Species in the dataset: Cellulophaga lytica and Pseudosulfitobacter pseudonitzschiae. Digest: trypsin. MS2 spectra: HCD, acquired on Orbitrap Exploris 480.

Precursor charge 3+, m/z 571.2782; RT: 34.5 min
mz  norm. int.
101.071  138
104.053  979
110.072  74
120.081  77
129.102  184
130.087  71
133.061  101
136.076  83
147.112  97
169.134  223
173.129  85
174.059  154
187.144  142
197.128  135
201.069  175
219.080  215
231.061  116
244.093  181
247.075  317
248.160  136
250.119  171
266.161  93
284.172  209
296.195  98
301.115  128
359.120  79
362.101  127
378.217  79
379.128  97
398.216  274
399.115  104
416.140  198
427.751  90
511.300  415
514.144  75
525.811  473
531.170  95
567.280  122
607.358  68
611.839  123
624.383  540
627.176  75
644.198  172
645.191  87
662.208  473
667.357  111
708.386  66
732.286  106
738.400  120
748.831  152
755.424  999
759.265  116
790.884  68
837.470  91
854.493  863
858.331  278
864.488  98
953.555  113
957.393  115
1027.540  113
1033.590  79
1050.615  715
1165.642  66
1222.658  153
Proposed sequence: MDDQGDPVVMLLNHK
Probability correct: 0.99
Modified residues: none
Molecular formula: C72H118N20O24S2
Mass error: +3.4 ppm
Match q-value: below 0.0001
From protein: Linalool 8-monooxygenase (Celly_2485, F0RI21)
Location: 22-36
Observed mass: 1710.813 Da
Order taken from the database: none
Ions assigned: 101.071 (immonium Q), 104.053 (immonium M), 110.072 (immonium H), 129.102 (y1-H2O), 130.087 (y1-NH3), 147.112 (y1), 169.134 (internal PV-CO), 197.128 (internal PV), 219.080 (a2), 231.061 (internal DD), 244.093 (internal DQ), 247.075 (b2), 266.161 (y2-H2O), 284.172 (y2), 296.195 (internal PVV), 301.115 (internal DQG), 359.120 (internal DDQ), 362.101 (b3), 378.217 (y6^2), 398.216 (y3), 416.140 (internal DDQG), 427.751 (y7^2), 511.300 (y4), 525.811 (y9^2), 607.358 (y5-NH3), 611.839 (y11^2), 624.383 (y5), 644.198 (b6-H2O), 662.208 (b6), 667.357 (y12-NH3^2), 738.400 (y6-NH3), 755.424 (y6), 759.265 (b7), 790.884 (y14^2), 837.470 (y7-NH3), 854.493 (y7), 858.331 (b8), 953.555 (y8), 957.393 (b9), 1033.590 (y9-NH3), 1050.615 (y9), 1165.642 (y10), 1222.658 (y11)